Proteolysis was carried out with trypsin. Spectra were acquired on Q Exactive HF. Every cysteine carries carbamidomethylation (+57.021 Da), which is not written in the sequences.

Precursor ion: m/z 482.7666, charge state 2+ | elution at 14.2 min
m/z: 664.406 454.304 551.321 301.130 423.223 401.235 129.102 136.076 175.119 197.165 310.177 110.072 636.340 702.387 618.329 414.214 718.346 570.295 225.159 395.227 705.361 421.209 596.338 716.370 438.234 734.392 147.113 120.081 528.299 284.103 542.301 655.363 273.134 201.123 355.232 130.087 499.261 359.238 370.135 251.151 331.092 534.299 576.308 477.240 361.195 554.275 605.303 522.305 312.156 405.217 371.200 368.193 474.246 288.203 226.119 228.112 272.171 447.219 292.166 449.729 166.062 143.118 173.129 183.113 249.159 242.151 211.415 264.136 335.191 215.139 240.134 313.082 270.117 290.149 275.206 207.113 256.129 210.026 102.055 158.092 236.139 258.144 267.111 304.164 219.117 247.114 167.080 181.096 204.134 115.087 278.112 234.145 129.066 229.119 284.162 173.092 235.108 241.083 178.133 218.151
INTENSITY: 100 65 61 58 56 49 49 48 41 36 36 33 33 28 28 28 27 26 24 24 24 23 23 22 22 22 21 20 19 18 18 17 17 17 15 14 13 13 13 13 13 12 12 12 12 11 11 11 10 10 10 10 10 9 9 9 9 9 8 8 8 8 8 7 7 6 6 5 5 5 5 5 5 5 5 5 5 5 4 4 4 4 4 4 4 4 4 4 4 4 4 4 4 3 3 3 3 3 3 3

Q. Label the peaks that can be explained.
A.
110.072 immonium H
129.102 y1-H2O
130.087 y1-NH3
136.076 immonium Y
147.113 y1
273.134 a2
292.166 y2-H2O
301.130 b2
310.177 y2
355.232 ILQ internal
401.235 y6^2
405.217 LQY internal
414.214 b3
421.209 y3-NH3
438.234 y3
534.299 y4-NH3
551.321 y4
655.363 b5
664.406 y5

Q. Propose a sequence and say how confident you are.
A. YHILQYK, confident

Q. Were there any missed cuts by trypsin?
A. Missed cleavages: none.

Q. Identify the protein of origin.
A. YCII-related domain-containing protein (PPAR00522_LOCUS22612, A0A7S0VPA4, Polytomella parva), residues 10 to 16.

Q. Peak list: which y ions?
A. y1, y2, y3, y4, y5 and y6.

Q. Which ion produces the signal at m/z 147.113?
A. That's y1 at m/z 147.113, in other words the last residue (K), charge 1+.